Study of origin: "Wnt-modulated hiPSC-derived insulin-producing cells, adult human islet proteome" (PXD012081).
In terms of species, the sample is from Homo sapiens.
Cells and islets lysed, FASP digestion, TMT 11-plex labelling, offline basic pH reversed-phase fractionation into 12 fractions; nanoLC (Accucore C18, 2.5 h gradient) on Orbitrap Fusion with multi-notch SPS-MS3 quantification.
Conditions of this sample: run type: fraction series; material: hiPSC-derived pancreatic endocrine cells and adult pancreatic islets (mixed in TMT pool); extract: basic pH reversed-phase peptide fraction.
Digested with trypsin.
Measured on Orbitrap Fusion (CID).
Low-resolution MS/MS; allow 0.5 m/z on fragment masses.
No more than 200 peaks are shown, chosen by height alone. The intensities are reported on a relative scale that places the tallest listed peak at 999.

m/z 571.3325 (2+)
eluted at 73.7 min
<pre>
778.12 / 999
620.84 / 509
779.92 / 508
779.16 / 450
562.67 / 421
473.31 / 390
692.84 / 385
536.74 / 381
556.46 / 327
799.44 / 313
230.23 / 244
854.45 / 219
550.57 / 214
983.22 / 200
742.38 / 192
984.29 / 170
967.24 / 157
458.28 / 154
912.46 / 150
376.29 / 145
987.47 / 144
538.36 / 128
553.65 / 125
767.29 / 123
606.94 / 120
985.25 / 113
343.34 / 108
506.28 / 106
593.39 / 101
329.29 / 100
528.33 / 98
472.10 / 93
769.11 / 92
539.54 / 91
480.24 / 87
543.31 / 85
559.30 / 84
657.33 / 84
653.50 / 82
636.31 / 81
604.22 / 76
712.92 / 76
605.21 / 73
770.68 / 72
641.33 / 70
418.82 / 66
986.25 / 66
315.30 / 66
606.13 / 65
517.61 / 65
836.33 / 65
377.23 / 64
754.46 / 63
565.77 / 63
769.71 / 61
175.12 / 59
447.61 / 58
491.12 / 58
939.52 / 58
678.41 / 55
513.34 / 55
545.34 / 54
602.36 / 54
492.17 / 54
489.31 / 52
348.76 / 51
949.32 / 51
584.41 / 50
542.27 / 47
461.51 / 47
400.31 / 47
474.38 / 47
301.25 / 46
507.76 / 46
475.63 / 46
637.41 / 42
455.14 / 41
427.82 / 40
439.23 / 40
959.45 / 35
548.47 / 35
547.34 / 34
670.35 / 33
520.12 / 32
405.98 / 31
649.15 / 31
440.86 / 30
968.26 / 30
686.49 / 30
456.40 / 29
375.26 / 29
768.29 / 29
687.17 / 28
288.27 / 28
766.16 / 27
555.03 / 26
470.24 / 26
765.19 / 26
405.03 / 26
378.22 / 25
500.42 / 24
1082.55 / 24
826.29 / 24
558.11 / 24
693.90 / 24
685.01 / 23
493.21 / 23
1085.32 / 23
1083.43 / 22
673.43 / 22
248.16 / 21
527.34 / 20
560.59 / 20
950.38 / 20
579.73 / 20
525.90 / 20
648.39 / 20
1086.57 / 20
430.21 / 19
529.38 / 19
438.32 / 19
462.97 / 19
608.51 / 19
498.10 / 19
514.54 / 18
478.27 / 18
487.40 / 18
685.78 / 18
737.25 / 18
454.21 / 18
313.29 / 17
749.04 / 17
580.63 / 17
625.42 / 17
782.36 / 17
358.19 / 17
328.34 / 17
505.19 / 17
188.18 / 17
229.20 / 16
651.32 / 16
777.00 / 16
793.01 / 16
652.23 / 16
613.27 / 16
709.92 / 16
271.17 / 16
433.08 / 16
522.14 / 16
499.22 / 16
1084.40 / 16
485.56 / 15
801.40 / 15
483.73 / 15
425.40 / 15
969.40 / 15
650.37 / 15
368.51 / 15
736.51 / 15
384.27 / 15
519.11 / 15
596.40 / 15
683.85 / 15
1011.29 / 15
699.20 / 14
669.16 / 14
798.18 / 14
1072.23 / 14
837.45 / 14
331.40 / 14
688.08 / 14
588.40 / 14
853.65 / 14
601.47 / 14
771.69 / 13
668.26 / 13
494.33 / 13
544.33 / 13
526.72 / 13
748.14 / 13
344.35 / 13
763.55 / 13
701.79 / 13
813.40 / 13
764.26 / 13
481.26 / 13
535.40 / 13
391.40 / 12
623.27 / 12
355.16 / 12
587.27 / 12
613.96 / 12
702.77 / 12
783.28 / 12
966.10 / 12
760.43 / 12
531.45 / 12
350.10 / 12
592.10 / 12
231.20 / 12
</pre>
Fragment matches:
y(1)	175.12
y(2)	288.27
y(3)	375.26
y(5)	636.31
y(6)	799.44
b(1)	343.34
b(2)	506.28
b(3)	653.50
b(4)	767.29
b(5)	854.45
b(6)	967.24
y(4)-17	472.10
b(5)-18	836.33
a(1)	315.30
parent-18^2+	562.67
y(5) isotope	637.41
b(4) isotope	768.29
b(5)-18 isotope	837.45
b(6) isotope	968.26
Ranked matches:
1. [+229.1629]-LYFNSLR | highly likely
Molecular formula: C51[13C]4H85N12[15N]O13 | Precursor error: +0.9 ppm | Measured neutral mass: 1140.650 Da | Order not shown by the fragments: none